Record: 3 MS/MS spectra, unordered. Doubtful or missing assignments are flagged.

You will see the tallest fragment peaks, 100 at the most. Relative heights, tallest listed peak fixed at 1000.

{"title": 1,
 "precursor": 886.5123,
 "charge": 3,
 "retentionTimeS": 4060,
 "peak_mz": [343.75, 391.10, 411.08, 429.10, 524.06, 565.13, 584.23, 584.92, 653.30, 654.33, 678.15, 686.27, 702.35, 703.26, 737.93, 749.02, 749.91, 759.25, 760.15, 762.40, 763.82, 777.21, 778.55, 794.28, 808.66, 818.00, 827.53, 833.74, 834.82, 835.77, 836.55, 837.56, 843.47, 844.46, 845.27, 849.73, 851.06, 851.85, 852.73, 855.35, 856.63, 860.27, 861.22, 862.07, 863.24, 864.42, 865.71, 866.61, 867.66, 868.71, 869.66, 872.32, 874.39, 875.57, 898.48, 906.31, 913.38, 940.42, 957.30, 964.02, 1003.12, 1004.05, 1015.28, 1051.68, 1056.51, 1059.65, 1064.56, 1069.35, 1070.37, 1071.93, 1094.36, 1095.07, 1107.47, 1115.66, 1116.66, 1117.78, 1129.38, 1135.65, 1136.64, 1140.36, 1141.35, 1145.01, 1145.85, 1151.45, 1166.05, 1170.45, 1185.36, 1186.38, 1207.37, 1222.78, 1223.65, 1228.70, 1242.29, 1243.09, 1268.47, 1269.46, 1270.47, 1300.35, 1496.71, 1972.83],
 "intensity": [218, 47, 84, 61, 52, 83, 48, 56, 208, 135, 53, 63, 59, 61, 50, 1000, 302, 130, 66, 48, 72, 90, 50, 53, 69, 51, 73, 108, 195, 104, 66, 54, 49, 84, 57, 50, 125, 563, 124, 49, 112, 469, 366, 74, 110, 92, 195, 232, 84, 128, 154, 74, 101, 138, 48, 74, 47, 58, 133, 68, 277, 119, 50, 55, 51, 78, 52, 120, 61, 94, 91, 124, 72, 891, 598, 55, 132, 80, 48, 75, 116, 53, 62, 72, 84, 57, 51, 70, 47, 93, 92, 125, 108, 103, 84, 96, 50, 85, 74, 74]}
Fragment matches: y5 = 686.27; y5 2+ = 343.75; y8 = 957.30; y17 2+ = 869.66; y20 2+ = 1003.12; y21 2+ = 1059.65; y23 2+ = 1166.05; y24 2+ = 1222.78; b5 = 653.30; b11 = 1135.65; b17 2+ = 851.06; b22 2+ = 1129.38; b24 2+ = 1242.29; b11 isotope = 1136.64
Call: [+57.0215]-RINVLPLGSGAIAGNPLGVDRELLR
Match probability: 0.80

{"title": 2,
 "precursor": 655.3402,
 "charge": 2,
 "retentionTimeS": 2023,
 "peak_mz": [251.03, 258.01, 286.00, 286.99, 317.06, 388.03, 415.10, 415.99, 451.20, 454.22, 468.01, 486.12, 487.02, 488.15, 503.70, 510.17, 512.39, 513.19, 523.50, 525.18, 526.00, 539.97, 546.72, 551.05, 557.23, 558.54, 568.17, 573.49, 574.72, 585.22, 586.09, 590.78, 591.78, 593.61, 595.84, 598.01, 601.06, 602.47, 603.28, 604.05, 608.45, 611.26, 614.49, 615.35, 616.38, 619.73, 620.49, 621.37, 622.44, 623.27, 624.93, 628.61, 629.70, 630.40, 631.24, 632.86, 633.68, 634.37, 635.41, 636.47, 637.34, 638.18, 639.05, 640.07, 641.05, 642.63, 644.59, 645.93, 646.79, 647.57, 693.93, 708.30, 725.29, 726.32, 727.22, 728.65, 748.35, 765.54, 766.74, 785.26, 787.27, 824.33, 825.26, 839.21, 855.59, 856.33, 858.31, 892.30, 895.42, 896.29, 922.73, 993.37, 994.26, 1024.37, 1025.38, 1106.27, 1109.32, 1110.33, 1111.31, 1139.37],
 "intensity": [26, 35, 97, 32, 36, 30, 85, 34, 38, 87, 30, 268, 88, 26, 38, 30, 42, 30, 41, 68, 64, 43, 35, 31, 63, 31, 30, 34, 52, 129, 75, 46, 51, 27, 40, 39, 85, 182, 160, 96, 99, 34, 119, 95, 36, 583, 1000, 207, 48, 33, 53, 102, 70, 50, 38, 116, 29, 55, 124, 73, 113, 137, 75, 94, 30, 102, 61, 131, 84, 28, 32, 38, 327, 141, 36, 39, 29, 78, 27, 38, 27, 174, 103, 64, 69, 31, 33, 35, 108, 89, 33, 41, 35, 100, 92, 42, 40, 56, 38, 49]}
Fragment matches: y3 = 317.06; y4 = 454.22; y5 = 525.18; y7 = 725.29; y8 = 824.33; y9 = 895.42; y10 = 1024.37; b2 = 286.00; b3 = 415.10; b4 = 486.12; b5 = 585.22; b7 = 785.26; b8 = 856.33; b9 = 993.37; y6-NH3 = 637.34; y7-NH3 = 708.30; b6-H2O = 638.18; a2 = 258.01; a5 = 557.23; b4 isotope = 487.02; b6-H2O isotope = 639.05; y7 isotope = 726.32; y8 isotope = 825.26
Call: [+57.0215]-LDEAVAEAHLGK
Match probability: 0.80

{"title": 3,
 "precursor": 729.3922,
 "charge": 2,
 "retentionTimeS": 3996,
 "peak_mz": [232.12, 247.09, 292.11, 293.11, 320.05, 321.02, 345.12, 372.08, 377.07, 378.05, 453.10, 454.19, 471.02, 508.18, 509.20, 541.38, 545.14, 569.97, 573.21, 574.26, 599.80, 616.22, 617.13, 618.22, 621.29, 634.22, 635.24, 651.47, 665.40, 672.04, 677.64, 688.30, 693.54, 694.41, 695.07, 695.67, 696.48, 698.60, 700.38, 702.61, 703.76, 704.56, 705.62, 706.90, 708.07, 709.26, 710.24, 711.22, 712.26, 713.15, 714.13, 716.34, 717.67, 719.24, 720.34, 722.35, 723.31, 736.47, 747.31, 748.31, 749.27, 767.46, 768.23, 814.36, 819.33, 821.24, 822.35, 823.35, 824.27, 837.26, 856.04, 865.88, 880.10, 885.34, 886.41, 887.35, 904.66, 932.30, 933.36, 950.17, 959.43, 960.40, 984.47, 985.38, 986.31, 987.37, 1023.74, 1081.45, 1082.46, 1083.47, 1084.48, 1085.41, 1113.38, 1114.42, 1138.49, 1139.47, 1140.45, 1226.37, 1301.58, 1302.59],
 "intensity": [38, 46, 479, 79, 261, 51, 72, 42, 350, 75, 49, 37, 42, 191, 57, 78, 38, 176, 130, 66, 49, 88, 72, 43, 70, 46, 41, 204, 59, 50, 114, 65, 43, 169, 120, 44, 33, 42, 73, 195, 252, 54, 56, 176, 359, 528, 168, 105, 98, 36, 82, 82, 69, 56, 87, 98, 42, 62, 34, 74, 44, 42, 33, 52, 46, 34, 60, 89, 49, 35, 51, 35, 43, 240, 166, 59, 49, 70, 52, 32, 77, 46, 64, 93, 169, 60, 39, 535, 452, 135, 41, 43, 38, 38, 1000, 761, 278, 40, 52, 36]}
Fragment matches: y2 = 232.12; y3 = 345.12; y4 = 508.18; y5 = 621.29; y6 = 722.35; y7 = 885.34; y8 = 984.47; y9 = 1081.45; y10 = 1138.49; y10 2+ = 569.97; y11 = 1301.58; y11 2+ = 651.47; b2 = 320.05; b3 = 377.07; b5 = 573.21; b7 = 837.26; b9 = 1113.38; b7-H2O = 819.33; b8-H2O = 932.30; a2 = 292.11; a5 = 545.14; parent-H2O 2+ = 720.34; b3 isotope = 378.05; y4 isotope = 509.20; b5 isotope = 574.26; y6 isotope = 723.31; y7 isotope = 886.41; b8-H2O isotope = 933.36; y9 isotope = 1082.46; y10 isotope = 1139.47; y11 isotope = 1302.59
Call: [+57.0215]-VYGPVYTLYLGR
Match probability: 0.80

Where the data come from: Experimental condition: material: liver. Protein cleavage by trypsin. Fragmentation = CID. Low-resolution MS/MS; allow 0.5 m/z on fragment masses.